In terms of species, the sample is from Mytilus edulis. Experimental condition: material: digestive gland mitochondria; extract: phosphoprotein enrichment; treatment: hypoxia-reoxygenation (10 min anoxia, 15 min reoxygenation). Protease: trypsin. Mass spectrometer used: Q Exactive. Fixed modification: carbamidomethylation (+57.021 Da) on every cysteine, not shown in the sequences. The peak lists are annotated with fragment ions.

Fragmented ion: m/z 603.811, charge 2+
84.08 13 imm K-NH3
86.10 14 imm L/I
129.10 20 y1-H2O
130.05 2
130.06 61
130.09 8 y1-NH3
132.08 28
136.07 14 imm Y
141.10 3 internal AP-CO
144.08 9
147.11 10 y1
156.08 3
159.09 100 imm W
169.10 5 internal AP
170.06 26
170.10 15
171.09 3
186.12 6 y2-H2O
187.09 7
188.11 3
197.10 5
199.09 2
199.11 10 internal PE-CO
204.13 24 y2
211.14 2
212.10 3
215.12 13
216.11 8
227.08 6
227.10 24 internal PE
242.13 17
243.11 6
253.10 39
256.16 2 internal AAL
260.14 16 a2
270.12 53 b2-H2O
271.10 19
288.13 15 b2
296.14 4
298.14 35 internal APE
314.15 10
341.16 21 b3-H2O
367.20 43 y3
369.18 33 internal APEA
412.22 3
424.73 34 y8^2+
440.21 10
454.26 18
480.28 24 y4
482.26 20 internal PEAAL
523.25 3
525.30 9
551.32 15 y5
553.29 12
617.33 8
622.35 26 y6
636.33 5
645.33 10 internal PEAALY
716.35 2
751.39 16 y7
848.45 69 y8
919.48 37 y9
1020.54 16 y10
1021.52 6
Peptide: WTAPEAALYGK
Chance of being right: 0.99
Elemental formula: C57H83N13O16
Calculated monoisotopic mass: 1205.6081 Da
Bond coverage: 10 of 10
From protein: Tyrosine-protein kinase (MEDL_6393, A0A8S3Q462)
Residues: 420-430
Organism: Mytilus edulis
Observed mass: 1205.607 Da
Order not shown by the fragments: none